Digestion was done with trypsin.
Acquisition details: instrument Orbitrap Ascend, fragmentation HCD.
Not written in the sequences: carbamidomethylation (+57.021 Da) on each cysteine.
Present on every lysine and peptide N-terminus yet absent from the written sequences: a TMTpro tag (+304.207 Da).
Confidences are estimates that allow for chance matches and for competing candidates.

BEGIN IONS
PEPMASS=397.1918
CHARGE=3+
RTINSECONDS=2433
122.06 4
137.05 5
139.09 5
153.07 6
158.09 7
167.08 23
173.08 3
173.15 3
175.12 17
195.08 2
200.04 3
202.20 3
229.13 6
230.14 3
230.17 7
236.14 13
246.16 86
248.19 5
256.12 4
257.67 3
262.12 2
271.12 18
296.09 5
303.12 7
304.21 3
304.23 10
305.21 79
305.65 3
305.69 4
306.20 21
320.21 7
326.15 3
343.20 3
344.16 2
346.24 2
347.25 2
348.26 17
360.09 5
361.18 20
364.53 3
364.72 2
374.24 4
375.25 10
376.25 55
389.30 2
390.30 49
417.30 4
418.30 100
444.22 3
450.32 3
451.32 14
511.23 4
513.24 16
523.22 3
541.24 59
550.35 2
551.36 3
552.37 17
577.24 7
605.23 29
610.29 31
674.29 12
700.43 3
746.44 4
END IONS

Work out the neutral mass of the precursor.
1188.554 Da, i.e. (m/z − 1.00728) × 3.

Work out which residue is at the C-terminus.
R = arginine.

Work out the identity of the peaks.
158.09 [y1-NH3] | 175.12 [y1] | 229.13 [y2-NH3] | 246.16 [y2] | 305.21 [intact tag] | 344.16 [y3-NH3] | 361.18 [y3] | 364.53 [parent-H3PO4^3] | 390.30 [a1] | 418.30 [b1] | 444.22 [y4-CH4SO] | 577.24 [y5-H3PO4] | 674.29 [y6-H3PO4]

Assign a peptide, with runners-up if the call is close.
  LPS(+79.97)M(+15.99)DAR, firm

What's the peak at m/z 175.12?
m/z 175.12 corresponds to y1, i.e. the last residue (R), charge 1+.

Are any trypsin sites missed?
The peptide contains none.